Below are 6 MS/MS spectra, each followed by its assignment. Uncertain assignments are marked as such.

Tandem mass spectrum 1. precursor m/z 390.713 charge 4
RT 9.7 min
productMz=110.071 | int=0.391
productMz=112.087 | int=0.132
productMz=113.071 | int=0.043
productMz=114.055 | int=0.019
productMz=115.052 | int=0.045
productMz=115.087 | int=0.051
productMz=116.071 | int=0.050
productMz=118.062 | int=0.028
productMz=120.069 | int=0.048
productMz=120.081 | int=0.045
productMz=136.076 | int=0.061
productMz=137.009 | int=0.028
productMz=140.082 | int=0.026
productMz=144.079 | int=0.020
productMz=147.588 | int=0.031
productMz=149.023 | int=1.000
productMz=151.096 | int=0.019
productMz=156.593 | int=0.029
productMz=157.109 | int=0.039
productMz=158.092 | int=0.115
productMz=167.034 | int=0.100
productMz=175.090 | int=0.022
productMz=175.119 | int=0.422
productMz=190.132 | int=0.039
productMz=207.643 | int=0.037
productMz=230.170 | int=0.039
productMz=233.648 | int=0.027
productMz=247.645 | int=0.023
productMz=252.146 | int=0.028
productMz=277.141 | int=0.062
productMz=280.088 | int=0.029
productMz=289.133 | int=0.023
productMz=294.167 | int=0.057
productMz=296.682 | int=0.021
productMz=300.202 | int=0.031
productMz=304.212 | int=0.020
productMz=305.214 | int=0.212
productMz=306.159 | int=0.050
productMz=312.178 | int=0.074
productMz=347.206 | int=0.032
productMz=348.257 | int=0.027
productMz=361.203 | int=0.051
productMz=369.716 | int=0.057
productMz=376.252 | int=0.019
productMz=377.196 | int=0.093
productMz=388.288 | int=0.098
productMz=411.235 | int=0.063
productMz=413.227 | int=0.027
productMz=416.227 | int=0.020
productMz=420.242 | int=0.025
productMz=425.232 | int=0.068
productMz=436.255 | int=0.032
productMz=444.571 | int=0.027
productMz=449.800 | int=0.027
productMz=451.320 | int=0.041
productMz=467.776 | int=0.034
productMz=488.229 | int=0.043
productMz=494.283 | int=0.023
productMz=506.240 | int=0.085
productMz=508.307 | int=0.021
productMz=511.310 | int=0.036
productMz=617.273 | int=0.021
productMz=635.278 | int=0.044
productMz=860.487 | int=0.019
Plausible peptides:
1. [TMTpro]-MREQIGQTHR (99%)
Modifications: a TMTpro tag on the N-terminus | Chemical formula: C58[13C]7H111N21[15N]2O19S | Intensity explained: 37% | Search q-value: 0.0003
Fragment matches:
productMz=110.071 | int=0.391 | ann=H immonium
productMz=112.087 | int=0.132 | ann=R-NH3 immonium
productMz=113.071 | int=0.043 | ann=?
productMz=114.055 | int=0.019 | ann=?
productMz=115.052 | int=0.045 | ann=?
productMz=115.087 | int=0.051 | ann=?
productMz=116.071 | int=0.050 | ann=?
productMz=118.062 | int=0.028 | ann=?
productMz=120.069 | int=0.048 | ann=?
productMz=120.081 | int=0.045 | ann=?
productMz=136.076 | int=0.061 | ann=?
productMz=137.009 | int=0.028 | ann=?
productMz=140.082 | int=0.026 | ann=?
productMz=144.079 | int=0.020 | ann=?
productMz=147.588 | int=0.031 | ann=?
productMz=149.023 | int=1.000 | ann=?
productMz=151.096 | int=0.019 | ann=?
productMz=156.593 | int=0.029 | ann=y2++
productMz=157.109 | int=0.039 | ann=y1-H2O
productMz=158.092 | int=0.115 | ann=y1-NH3
productMz=167.034 | int=0.100 | ann=?
productMz=175.090 | int=0.022 | ann=?
productMz=175.119 | int=0.422 | ann=y1
productMz=190.132 | int=0.039 | ann=?
productMz=207.643 | int=0.037 | ann=?
productMz=230.170 | int=0.039 | ann=?
productMz=233.648 | int=0.027 | ann=?
productMz=247.645 | int=0.023 | ann=?
productMz=252.146 | int=0.028 | ann=?
productMz=277.141 | int=0.062 | ann=?
productMz=280.088 | int=0.029 | ann=?
productMz=289.133 | int=0.023 | ann=?
productMz=294.167 | int=0.057 | ann=y2-H2O
productMz=296.682 | int=0.021 | ann=b2++
productMz=300.202 | int=0.031 | ann=?
productMz=304.212 | int=0.020 | ann=?
productMz=305.214 | int=0.212 | ann=intact tag
productMz=306.159 | int=0.050 | ann=?
productMz=312.178 | int=0.074 | ann=y2
productMz=347.206 | int=0.032 | ann=?
productMz=348.257 | int=0.027 | ann=?
productMz=361.203 | int=0.051 | ann=b3++
productMz=369.716 | int=0.057 | ann=?
productMz=376.252 | int=0.019 | ann=?
productMz=377.196 | int=0.093 | ann=?
productMz=388.288 | int=0.098 | ann=?
productMz=411.235 | int=0.063 | ann=?
productMz=413.227 | int=0.027 | ann=y3
productMz=416.227 | int=0.020 | ann=b4-H2O++
productMz=420.242 | int=0.025 | ann=?
productMz=425.232 | int=0.068 | ann=b4++
productMz=436.255 | int=0.032 | ann=b1
productMz=444.571 | int=0.027 | ann=?
productMz=449.800 | int=0.027 | ann=?
productMz=451.320 | int=0.041 | ann=?
productMz=467.776 | int=0.034 | ann=?
productMz=488.229 | int=0.043 | ann=?
productMz=494.283 | int=0.023 | ann=?
productMz=506.240 | int=0.085 | ann=?
productMz=508.307 | int=0.021 | ann=?
productMz=511.310 | int=0.036 | ann=?
productMz=617.273 | int=0.021 | ann=?
productMz=635.278 | int=0.044 | ann=?
productMz=860.487 | int=0.019 | ann=?

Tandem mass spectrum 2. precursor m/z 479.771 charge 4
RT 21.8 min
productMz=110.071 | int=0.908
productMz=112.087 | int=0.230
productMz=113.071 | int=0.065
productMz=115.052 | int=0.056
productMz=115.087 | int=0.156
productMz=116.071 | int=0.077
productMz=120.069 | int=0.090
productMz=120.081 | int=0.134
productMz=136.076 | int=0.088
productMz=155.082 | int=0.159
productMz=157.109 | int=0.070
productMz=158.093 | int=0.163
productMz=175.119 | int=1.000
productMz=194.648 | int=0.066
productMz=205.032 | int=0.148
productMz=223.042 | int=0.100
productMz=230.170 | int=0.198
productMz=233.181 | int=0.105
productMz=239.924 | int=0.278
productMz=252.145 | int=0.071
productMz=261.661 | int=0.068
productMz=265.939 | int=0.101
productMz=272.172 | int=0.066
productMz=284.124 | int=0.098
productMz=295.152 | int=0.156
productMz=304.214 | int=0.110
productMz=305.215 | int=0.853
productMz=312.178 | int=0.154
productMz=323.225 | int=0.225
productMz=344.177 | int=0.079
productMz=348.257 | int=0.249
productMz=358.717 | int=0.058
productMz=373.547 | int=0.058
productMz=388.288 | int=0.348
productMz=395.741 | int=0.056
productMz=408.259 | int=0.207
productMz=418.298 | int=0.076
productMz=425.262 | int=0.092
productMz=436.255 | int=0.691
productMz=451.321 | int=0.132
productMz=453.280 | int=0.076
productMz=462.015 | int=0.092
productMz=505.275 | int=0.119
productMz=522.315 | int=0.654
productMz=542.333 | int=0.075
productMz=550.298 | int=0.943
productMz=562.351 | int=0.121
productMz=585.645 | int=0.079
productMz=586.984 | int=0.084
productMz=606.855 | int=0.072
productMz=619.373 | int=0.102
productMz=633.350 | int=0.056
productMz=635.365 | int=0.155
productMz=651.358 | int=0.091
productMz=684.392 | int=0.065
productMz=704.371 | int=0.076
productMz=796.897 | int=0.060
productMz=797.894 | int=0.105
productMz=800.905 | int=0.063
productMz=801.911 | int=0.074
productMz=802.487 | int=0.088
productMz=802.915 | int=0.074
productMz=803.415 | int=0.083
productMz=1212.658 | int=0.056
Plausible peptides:
1. [TMTpro]-MNPGEK[TMTpro]EPIHR (99%)
Modifications: a TMTpro tag on the N-terminus and a TMTpro tag on K6 | Chemical formula: C71[13C]14H140N20[15N]4O23S | Intensity explained: 62% | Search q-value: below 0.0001
Fragment matches:
productMz=110.071 | int=0.908 | ann=H immonium
productMz=112.087 | int=0.230 | ann=R-NH3 immonium
productMz=113.071 | int=0.065 | ann=?
productMz=115.052 | int=0.056 | ann=?
productMz=115.087 | int=0.156 | ann=?
productMz=116.071 | int=0.077 | ann=?
productMz=120.069 | int=0.090 | ann=?
productMz=120.081 | int=0.134 | ann=?
productMz=136.076 | int=0.088 | ann=?
productMz=155.082 | int=0.159 | ann=internal PG
productMz=157.109 | int=0.070 | ann=y1-H2O
productMz=158.093 | int=0.163 | ann=y1-NH3
productMz=175.119 | int=1.000 | ann=y1
productMz=194.648 | int=0.066 | ann=?
productMz=205.032 | int=0.148 | ann=?
productMz=223.042 | int=0.100 | ann=?
productMz=230.170 | int=0.198 | ann=?
productMz=233.181 | int=0.105 | ann=?
productMz=239.924 | int=0.278 | ann=?
productMz=252.145 | int=0.071 | ann=?
productMz=261.661 | int=0.068 | ann=y4++
productMz=265.939 | int=0.101 | ann=?
productMz=272.172 | int=0.066 | ann=?
productMz=284.124 | int=0.098 | ann=internal PGE
productMz=295.152 | int=0.156 | ann=y2-NH3
productMz=304.214 | int=0.110 | ann=?
productMz=305.215 | int=0.853 | ann=intact tag
productMz=312.178 | int=0.154 | ann=y2
productMz=323.225 | int=0.225 | ann=?
productMz=344.177 | int=0.079 | ann=?
productMz=348.257 | int=0.249 | ann=?
productMz=358.717 | int=0.058 | ann=?
productMz=373.547 | int=0.058 | ann=?
productMz=388.288 | int=0.348 | ann=?
productMz=395.741 | int=0.056 | ann=?
productMz=408.259 | int=0.207 | ann=a1
productMz=418.298 | int=0.076 | ann=?
productMz=425.262 | int=0.092 | ann=y3
productMz=436.255 | int=0.691 | ann=b1
productMz=451.321 | int=0.132 | ann=?
productMz=453.280 | int=0.076 | ann=?
productMz=462.015 | int=0.092 | ann=?
productMz=505.275 | int=0.119 | ann=?
productMz=522.315 | int=0.654 | ann=y4
productMz=542.333 | int=0.075 | ann=y6++
productMz=550.298 | int=0.943 | ann=b2
productMz=562.351 | int=0.121 | ann=internal EK[TMTpro]
productMz=585.645 | int=0.079 | ann=?
productMz=586.984 | int=0.084 | ann=?
productMz=606.855 | int=0.072 | ann=y7++
productMz=619.373 | int=0.102 | ann=internal GEK[TMTpro]
productMz=633.350 | int=0.056 | ann=?
productMz=635.365 | int=0.155 | ann=y8++
productMz=651.358 | int=0.091 | ann=y5
productMz=684.392 | int=0.065 | ann=?
productMz=704.371 | int=0.076 | ann=b4
productMz=796.897 | int=0.060 | ann=?
productMz=797.894 | int=0.105 | ann=?
productMz=800.905 | int=0.063 | ann=?
productMz=801.911 | int=0.074 | ann=?
productMz=802.487 | int=0.088 | ann=?
productMz=802.915 | int=0.074 | ann=?
productMz=803.415 | int=0.083 | ann=?
productMz=1212.658 | int=0.056 | ann=?

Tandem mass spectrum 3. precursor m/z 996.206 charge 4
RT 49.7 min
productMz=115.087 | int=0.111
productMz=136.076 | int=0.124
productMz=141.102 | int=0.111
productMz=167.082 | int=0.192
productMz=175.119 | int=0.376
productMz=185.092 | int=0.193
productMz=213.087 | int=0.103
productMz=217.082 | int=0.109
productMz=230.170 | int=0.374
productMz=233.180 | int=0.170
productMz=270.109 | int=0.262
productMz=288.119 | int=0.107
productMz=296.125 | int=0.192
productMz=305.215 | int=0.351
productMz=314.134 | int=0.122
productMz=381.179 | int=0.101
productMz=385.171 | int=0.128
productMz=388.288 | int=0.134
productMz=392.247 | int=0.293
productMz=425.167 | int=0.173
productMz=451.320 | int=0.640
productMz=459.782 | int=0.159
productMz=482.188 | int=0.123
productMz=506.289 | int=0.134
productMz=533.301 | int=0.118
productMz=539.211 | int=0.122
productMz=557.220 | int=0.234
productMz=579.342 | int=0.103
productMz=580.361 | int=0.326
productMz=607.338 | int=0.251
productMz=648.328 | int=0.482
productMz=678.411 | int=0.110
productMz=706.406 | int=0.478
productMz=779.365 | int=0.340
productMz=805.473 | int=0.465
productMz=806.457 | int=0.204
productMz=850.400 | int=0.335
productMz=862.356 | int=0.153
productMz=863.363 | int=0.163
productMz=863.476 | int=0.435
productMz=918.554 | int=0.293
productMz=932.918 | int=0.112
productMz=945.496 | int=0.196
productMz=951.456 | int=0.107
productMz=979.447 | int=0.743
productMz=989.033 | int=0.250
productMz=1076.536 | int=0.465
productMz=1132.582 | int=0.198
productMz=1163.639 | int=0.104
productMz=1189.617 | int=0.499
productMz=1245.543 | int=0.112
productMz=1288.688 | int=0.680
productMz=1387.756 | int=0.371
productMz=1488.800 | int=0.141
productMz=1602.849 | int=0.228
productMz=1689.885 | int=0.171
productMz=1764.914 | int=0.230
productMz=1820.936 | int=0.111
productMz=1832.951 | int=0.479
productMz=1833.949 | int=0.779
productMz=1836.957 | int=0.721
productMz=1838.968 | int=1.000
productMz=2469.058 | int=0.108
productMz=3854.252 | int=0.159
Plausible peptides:
1. [TMTpro]-GGGGDMAEPSEAGDAPPDDGPPGELGPDGPDGPEEK[TMTpro] (90%)
Modifications: a TMTpro tag on the N-terminus and a TMTpro tag on K36 | Chemical formula: C154[13C]14H255N39[15N]4O66S | Intensity explained: 34% | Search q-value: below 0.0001
Fragment matches:
productMz=115.087 | int=0.111 | ann=?
productMz=136.076 | int=0.124 | ann=?
productMz=141.102 | int=0.111 | ann=?
productMz=167.082 | int=0.192 | ann=?
productMz=175.119 | int=0.376 | ann=?
productMz=185.092 | int=0.193 | ann=?
productMz=213.087 | int=0.103 | ann=?
productMz=217.082 | int=0.109 | ann=?
productMz=230.170 | int=0.374 | ann=?
productMz=233.180 | int=0.170 | ann=?
productMz=270.109 | int=0.262 | ann=internal DGP
productMz=288.119 | int=0.107 | ann=internal SEA
productMz=296.125 | int=0.192 | ann=internal EPS-H2O
productMz=305.215 | int=0.351 | ann=intact tag
productMz=314.134 | int=0.122 | ann=internal EPS
productMz=381.179 | int=0.101 | ann=internal DAPP
productMz=385.171 | int=0.128 | ann=internal AEPS
productMz=388.288 | int=0.134 | ann=?
productMz=392.247 | int=0.293 | ann=?
productMz=425.167 | int=0.173 | ann=internal PPDD
productMz=451.320 | int=0.640 | ann=y1
productMz=459.782 | int=0.159 | ann=?
productMz=482.188 | int=0.123 | ann=internal PPDDG
productMz=506.289 | int=0.134 | ann=?
productMz=533.301 | int=0.118 | ann=b4
productMz=539.211 | int=0.122 | ann=internal PDGPDG
productMz=557.220 | int=0.234 | ann=internal PSEAGD
productMz=579.342 | int=0.103 | ann=?
productMz=580.361 | int=0.326 | ann=y2
productMz=607.338 | int=0.251 | ann=?
productMz=648.328 | int=0.482 | ann=b5
productMz=678.411 | int=0.110 | ann=?
productMz=706.406 | int=0.478 | ann=?
productMz=779.365 | int=0.340 | ann=b6
productMz=805.473 | int=0.465 | ann=?
productMz=806.457 | int=0.204 | ann=y4
productMz=850.400 | int=0.335 | ann=b7
productMz=862.356 | int=0.153 | ann=?
productMz=863.363 | int=0.163 | ann=?
productMz=863.476 | int=0.435 | ann=y5
productMz=918.554 | int=0.293 | ann=?
productMz=932.918 | int=0.112 | ann=?
productMz=945.496 | int=0.196 | ann=?
productMz=951.456 | int=0.107 | ann=a8
productMz=979.447 | int=0.743 | ann=b8
productMz=989.033 | int=0.250 | ann=?
productMz=1076.536 | int=0.465 | ann=?
productMz=1132.582 | int=0.198 | ann=y8
productMz=1163.639 | int=0.104 | ann=?
productMz=1189.617 | int=0.499 | ann=?
productMz=1245.543 | int=0.112 | ann=?
productMz=1288.688 | int=0.680 | ann=?
productMz=1387.756 | int=0.371 | ann=?
productMz=1488.800 | int=0.141 | ann=?
productMz=1602.849 | int=0.228 | ann=?
productMz=1689.885 | int=0.171 | ann=?
productMz=1764.914 | int=0.230 | ann=?
productMz=1820.936 | int=0.111 | ann=?
productMz=1832.951 | int=0.479 | ann=?
productMz=1833.949 | int=0.779 | ann=?
productMz=1836.957 | int=0.721 | ann=?
productMz=1838.968 | int=1.000 | ann=?
productMz=2469.058 | int=0.108 | ann=?
productMz=3854.252 | int=0.159 | ann=?

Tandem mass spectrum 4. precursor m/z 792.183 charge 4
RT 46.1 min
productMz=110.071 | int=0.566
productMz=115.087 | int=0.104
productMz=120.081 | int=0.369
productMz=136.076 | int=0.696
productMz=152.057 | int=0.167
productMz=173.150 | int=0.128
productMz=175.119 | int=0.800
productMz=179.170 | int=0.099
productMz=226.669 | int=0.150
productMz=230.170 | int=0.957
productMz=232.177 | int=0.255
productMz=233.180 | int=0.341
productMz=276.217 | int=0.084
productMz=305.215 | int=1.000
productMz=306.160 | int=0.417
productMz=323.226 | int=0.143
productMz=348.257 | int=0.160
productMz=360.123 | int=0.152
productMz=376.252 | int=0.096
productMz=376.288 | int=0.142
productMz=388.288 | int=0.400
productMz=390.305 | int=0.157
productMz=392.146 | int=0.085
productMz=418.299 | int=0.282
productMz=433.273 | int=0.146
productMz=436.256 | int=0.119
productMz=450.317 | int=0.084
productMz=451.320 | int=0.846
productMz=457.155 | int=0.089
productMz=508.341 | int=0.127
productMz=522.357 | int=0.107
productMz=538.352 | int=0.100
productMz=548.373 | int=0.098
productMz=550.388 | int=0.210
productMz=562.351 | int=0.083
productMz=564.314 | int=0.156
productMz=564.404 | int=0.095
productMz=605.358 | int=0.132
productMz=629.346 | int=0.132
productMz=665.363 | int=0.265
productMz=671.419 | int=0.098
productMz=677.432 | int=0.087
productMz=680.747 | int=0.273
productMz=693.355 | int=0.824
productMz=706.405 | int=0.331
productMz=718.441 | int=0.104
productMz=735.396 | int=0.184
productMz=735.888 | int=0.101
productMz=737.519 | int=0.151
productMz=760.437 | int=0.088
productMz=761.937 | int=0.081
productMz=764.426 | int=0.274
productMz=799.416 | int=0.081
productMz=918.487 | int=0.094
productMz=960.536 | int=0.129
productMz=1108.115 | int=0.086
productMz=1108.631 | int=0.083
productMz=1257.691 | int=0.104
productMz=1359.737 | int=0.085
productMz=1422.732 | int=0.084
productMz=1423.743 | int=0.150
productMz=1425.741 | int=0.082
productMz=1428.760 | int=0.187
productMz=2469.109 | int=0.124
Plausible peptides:
1. [TMTpro]-K[TMTpro]MEMEM[Oxidation]EQVFEM[Oxidation]K[TMTpro]VK[TMTpro] (90%)
Modifications: a TMTpro tag on the N-terminus, a TMTpro tag on K1, oxidation on M6, oxidation on M12, a TMTpro tag on K13 and a TMTpro tag on K15 | Chemical formula: C114[13C]28H237N23[15N]8O39S4 | Intensity explained: 19% | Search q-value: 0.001
Fragment matches:
productMz=110.071 | int=0.566 | ann=?
productMz=115.087 | int=0.104 | ann=?
productMz=120.081 | int=0.369 | ann=F immonium
productMz=136.076 | int=0.696 | ann=?
productMz=152.057 | int=0.167 | ann=?
productMz=173.150 | int=0.128 | ann=?
productMz=175.119 | int=0.800 | ann=?
productMz=179.170 | int=0.099 | ann=?
productMz=226.669 | int=0.150 | ann=?
productMz=230.170 | int=0.957 | ann=?
productMz=232.177 | int=0.255 | ann=?
productMz=233.180 | int=0.341 | ann=?
productMz=276.217 | int=0.084 | ann=?
productMz=305.215 | int=1.000 | ann=intact tag
productMz=306.160 | int=0.417 | ann=?
productMz=323.226 | int=0.143 | ann=?
productMz=348.257 | int=0.160 | ann=?
productMz=360.123 | int=0.152 | ann=?
productMz=376.252 | int=0.096 | ann=?
productMz=376.288 | int=0.142 | ann=?
productMz=388.288 | int=0.400 | ann=?
productMz=390.305 | int=0.157 | ann=?
productMz=392.146 | int=0.085 | ann=?
productMz=418.299 | int=0.282 | ann=?
productMz=433.273 | int=0.146 | ann=?
productMz=436.256 | int=0.119 | ann=?
productMz=450.317 | int=0.084 | ann=?
productMz=451.320 | int=0.846 | ann=y1
productMz=457.155 | int=0.089 | ann=?
productMz=508.341 | int=0.127 | ann=?
productMz=522.357 | int=0.107 | ann=?
productMz=538.352 | int=0.100 | ann=?
productMz=548.373 | int=0.098 | ann=?
productMz=550.388 | int=0.210 | ann=y2
productMz=562.351 | int=0.083 | ann=?
productMz=564.314 | int=0.156 | ann=?
productMz=564.404 | int=0.095 | ann=?
productMz=605.358 | int=0.132 | ann=?
productMz=629.346 | int=0.132 | ann=b5++
productMz=665.363 | int=0.265 | ann=?
productMz=671.419 | int=0.098 | ann=?
productMz=677.432 | int=0.087 | ann=?
productMz=680.747 | int=0.273 | ann=?
productMz=693.355 | int=0.824 | ann=?
productMz=706.405 | int=0.331 | ann=?
productMz=718.441 | int=0.104 | ann=?
productMz=735.396 | int=0.184 | ann=?
productMz=735.888 | int=0.101 | ann=?
productMz=737.519 | int=0.151 | ann=b1
productMz=760.437 | int=0.088 | ann=?
productMz=761.937 | int=0.081 | ann=?
productMz=764.426 | int=0.274 | ann=?
productMz=799.416 | int=0.081 | ann=?
productMz=918.487 | int=0.094 | ann=?
productMz=960.536 | int=0.129 | ann=?
productMz=1108.115 | int=0.086 | ann=?
productMz=1108.631 | int=0.083 | ann=?
productMz=1257.691 | int=0.104 | ann=b5
productMz=1359.737 | int=0.085 | ann=?
productMz=1422.732 | int=0.084 | ann=?
productMz=1423.743 | int=0.150 | ann=?
productMz=1425.741 | int=0.082 | ann=?
productMz=1428.760 | int=0.187 | ann=?
productMz=2469.109 | int=0.124 | ann=?

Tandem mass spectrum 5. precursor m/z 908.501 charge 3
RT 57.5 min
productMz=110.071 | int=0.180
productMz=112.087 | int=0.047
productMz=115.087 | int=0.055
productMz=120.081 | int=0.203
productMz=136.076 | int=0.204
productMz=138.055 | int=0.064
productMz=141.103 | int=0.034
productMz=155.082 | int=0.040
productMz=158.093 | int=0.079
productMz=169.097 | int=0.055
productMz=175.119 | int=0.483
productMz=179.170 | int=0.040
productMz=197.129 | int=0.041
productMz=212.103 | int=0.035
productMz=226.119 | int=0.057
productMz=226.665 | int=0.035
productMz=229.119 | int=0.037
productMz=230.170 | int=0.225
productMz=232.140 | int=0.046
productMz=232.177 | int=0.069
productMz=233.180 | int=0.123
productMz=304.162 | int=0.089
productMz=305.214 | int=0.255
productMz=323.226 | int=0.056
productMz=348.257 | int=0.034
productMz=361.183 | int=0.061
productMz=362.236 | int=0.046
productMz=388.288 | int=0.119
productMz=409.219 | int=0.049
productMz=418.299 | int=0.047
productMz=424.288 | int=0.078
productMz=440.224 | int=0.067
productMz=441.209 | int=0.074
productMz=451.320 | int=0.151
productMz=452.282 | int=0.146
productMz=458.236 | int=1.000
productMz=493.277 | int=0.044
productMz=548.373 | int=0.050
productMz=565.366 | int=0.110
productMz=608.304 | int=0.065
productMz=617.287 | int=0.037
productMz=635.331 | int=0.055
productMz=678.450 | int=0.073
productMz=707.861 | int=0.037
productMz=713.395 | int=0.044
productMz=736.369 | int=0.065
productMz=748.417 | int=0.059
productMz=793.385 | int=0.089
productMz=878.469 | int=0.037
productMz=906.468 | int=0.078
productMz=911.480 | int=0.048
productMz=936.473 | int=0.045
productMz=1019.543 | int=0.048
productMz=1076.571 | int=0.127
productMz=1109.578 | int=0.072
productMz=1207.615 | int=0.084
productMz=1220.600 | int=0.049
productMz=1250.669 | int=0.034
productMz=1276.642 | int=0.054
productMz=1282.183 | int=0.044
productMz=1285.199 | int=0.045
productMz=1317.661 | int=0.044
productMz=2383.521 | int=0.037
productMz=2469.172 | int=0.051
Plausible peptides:
1. [TMTpro]-FLLSESGSGK[TMTpro]GAAMVTAVAYR (90%)
Modifications: a TMTpro tag on the N-terminus and a TMTpro tag on K10 | Chemical formula: C109[13C]14H201N27[15N]4O35S | Intensity explained: 30% | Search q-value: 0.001
Fragment matches:
productMz=110.071 | int=0.180 | ann=?
productMz=112.087 | int=0.047 | ann=R-NH3 immonium
productMz=115.087 | int=0.055 | ann=?
productMz=120.081 | int=0.203 | ann=F immonium
productMz=136.076 | int=0.204 | ann=Y immonium
productMz=138.055 | int=0.064 | ann=?
productMz=141.103 | int=0.034 | ann=?
productMz=155.082 | int=0.040 | ann=?
productMz=158.093 | int=0.079 | ann=y1-NH3
productMz=169.097 | int=0.055 | ann=?
productMz=175.119 | int=0.483 | ann=y1
productMz=179.170 | int=0.040 | ann=?
productMz=197.129 | int=0.041 | ann=?
productMz=212.103 | int=0.035 | ann=?
productMz=226.119 | int=0.057 | ann=?
productMz=226.665 | int=0.035 | ann=?
productMz=229.119 | int=0.037 | ann=?
productMz=230.170 | int=0.225 | ann=?
productMz=232.140 | int=0.046 | ann=?
productMz=232.177 | int=0.069 | ann=?
productMz=233.180 | int=0.123 | ann=?
productMz=304.162 | int=0.089 | ann=?
productMz=305.214 | int=0.255 | ann=intact tag
productMz=323.226 | int=0.056 | ann=?
productMz=348.257 | int=0.034 | ann=?
productMz=361.183 | int=0.061 | ann=?
productMz=362.236 | int=0.046 | ann=?
productMz=388.288 | int=0.119 | ann=?
productMz=409.219 | int=0.049 | ann=y3
productMz=418.299 | int=0.047 | ann=?
productMz=424.288 | int=0.078 | ann=a1
productMz=440.224 | int=0.067 | ann=?
productMz=441.209 | int=0.074 | ann=?
productMz=451.320 | int=0.151 | ann=?
productMz=452.282 | int=0.146 | ann=b1
productMz=458.236 | int=1.000 | ann=?
productMz=493.277 | int=0.044 | ann=?
productMz=548.373 | int=0.050 | ann=?
productMz=565.366 | int=0.110 | ann=b2
productMz=608.304 | int=0.065 | ann=?
productMz=617.287 | int=0.037 | ann=?
productMz=635.331 | int=0.055 | ann=?
productMz=678.450 | int=0.073 | ann=b3
productMz=707.861 | int=0.037 | ann=?
productMz=713.395 | int=0.044 | ann=?
productMz=736.369 | int=0.065 | ann=?
productMz=748.417 | int=0.059 | ann=?
productMz=793.385 | int=0.089 | ann=?
productMz=878.469 | int=0.037 | ann=?
productMz=906.468 | int=0.078 | ann=?
productMz=911.480 | int=0.048 | ann=?
productMz=936.473 | int=0.045 | ann=?
productMz=1019.543 | int=0.048 | ann=?
productMz=1076.571 | int=0.127 | ann=?
productMz=1109.578 | int=0.072 | ann=y11
productMz=1207.615 | int=0.084 | ann=?
productMz=1220.600 | int=0.049 | ann=?
productMz=1250.669 | int=0.034 | ann=?
productMz=1276.642 | int=0.054 | ann=?
productMz=1282.183 | int=0.044 | ann=?
productMz=1285.199 | int=0.045 | ann=?
productMz=1317.661 | int=0.044 | ann=?
productMz=2383.521 | int=0.037 | ann=?
productMz=2469.172 | int=0.051 | ann=?

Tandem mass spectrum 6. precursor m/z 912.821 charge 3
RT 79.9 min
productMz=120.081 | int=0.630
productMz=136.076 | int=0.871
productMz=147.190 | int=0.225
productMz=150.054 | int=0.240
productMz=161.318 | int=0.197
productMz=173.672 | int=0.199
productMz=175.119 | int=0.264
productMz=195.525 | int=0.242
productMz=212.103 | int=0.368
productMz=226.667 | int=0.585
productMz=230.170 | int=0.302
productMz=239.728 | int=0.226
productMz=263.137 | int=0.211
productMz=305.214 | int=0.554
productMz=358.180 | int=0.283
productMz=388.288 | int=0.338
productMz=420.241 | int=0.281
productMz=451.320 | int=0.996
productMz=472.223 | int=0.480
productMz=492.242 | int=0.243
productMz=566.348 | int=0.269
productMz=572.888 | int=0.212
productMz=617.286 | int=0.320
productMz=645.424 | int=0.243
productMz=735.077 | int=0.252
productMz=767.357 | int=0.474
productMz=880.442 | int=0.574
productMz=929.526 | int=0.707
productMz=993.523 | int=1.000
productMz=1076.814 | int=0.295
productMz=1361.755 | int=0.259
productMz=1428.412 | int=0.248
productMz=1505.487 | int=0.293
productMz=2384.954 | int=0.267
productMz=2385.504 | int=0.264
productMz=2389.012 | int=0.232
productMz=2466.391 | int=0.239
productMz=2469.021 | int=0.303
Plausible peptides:
1. [TMTpro]-DM[Oxidation]EALLPLM[Oxidation]NMVIYSIDK[TMTpro] (45%)
2. [TMTpro]-DM[Oxidation]EALLPLMNM[Oxidation]VIYSIDK[TMTpro] (45%)
Fragment matches for the leading candidate:
productMz=120.081 | int=0.630 | ann=?
productMz=136.076 | int=0.871 | ann=Y immonium
productMz=147.190 | int=0.225 | ann=?
productMz=150.054 | int=0.240 | ann=?
productMz=161.318 | int=0.197 | ann=?
productMz=173.672 | int=0.199 | ann=?
productMz=175.119 | int=0.264 | ann=?
productMz=195.525 | int=0.242 | ann=?
productMz=212.103 | int=0.368 | ann=?
productMz=226.667 | int=0.585 | ann=?
productMz=230.170 | int=0.302 | ann=?
productMz=239.728 | int=0.226 | ann=?
productMz=263.137 | int=0.211 | ann=?
productMz=305.214 | int=0.554 | ann=intact tag
productMz=358.180 | int=0.283 | ann=internal PLM[Oxidation]
productMz=388.288 | int=0.338 | ann=?
productMz=420.241 | int=0.281 | ann=b1
productMz=451.320 | int=0.996 | ann=y1
productMz=472.223 | int=0.480 | ann=internal PLM[Oxidation]N
productMz=492.242 | int=0.243 | ann=?
productMz=566.348 | int=0.269 | ann=y2
productMz=572.888 | int=0.212 | ann=?
productMz=617.286 | int=0.320 | ann=?
productMz=645.424 | int=0.243 | ann=?
productMz=735.077 | int=0.252 | ann=?
productMz=767.357 | int=0.474 | ann=b4
productMz=880.442 | int=0.574 | ann=b5
productMz=929.526 | int=0.707 | ann=y5
productMz=993.523 | int=1.000 | ann=b6
productMz=1076.814 | int=0.295 | ann=?
productMz=1361.755 | int=0.259 | ann=?
productMz=1428.412 | int=0.248 | ann=?
productMz=1505.487 | int=0.293 | ann=?
productMz=2384.954 | int=0.267 | ann=?
productMz=2385.504 | int=0.264 | ann=?
productMz=2389.012 | int=0.232 | ann=?
productMz=2466.391 | int=0.239 | ann=?
productMz=2469.021 | int=0.303 | ann=?

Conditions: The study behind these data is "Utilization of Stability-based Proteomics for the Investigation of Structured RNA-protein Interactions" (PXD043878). The analysed material came from Homo sapiens. Sample conditions: strain: LNCaP; material: nuclear lysate. Digestion protease: trypsin. Spectra were acquired by HCD fragmentation; the instrument was Orbitrap Exploris 480.